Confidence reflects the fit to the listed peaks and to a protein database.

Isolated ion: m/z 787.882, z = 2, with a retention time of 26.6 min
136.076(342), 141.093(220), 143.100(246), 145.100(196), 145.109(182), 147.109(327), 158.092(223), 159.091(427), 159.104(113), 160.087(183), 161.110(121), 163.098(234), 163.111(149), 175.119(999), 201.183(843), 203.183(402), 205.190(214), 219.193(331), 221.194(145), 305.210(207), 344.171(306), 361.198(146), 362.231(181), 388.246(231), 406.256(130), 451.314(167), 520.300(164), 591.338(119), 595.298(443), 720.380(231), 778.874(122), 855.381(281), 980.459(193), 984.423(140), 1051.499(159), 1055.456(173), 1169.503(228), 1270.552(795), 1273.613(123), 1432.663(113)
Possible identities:
* [iTRAQ8plex]-TNAEMEAYWR (99%)
Modifications: an iTRAQ 8-plex tag on the N-terminus
Intensity explained: 48%
Bond coverage: 8 of 9
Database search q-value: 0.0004
Protein match: Transketolase, central region (MAE_41400, B0JR93)
Species: Microcystis aeruginosa
Neutral mass: 1573.749 Da
Residues whose order the peaks leave open: M5-E6
Peak labels: 136.076: imm Y; 158.092: y1-NH3; 159.091: imm W; 175.119: y1; 305.210: intact tag; 344.171: y2-NH3; 361.198: y2; 406.256: b1; 520.300: b2; 591.338: b3; 595.298: y4; 720.380: b4; 778.874: precursor-H2O 2+; 855.381: y6; 980.459: b6; 984.423: y7; 1051.499: b7; 1055.456: y8; 1169.503: y9

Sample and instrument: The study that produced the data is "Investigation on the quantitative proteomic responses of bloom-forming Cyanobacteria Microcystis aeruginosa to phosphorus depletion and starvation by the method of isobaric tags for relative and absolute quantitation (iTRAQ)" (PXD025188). The biological source of the sample is Microcystis aeruginosa. Protein cleavage by trypsin. MS/MS on Q Exactive HF, fragmentation by HCD.